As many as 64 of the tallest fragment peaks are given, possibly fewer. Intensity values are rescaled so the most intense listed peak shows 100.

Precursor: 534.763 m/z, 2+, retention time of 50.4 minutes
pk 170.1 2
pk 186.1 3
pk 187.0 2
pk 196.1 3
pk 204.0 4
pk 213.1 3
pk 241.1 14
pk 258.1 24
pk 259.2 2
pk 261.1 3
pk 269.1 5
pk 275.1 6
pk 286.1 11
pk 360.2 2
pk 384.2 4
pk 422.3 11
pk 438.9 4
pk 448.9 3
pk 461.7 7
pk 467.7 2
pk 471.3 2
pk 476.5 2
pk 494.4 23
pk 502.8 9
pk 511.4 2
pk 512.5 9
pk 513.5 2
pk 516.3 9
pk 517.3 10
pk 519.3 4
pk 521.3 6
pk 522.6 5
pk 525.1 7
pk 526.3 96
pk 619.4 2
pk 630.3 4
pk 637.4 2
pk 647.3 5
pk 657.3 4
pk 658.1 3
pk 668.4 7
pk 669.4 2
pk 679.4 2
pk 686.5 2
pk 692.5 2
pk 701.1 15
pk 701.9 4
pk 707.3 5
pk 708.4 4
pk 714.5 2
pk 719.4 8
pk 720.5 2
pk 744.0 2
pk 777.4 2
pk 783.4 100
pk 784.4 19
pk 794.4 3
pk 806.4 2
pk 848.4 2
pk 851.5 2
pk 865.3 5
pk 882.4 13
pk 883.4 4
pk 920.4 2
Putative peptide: WVDM[Oxidation]VFAGK (prob. 99%)
Elemental formula: C50H73N11O13S | Theoretical neutral mass: 1067.5110 Da | Bonds covered: 6 of 8 | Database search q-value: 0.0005
Explained peaks: {"186.1": "y2-H2O", "258.1": "a2 or y3-NH3", "261.1": "y5 2+", "275.1": "y3", "286.1": "b2", "422.3": "y4", "521.3": "y5", "647.3": "b5", "668.4": "y6", "669.4": "y6 13C", "783.4": "y7", "784.4": "y7 13C", "794.4": "b6", "882.4": "y8", "883.4": "y8 13C"}

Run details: Digestion enzyme: trypsin. Setup: LTQ Orbitrap Velos, CID. Low-resolution MS/MS; allow 0.5 m/z on fragment masses.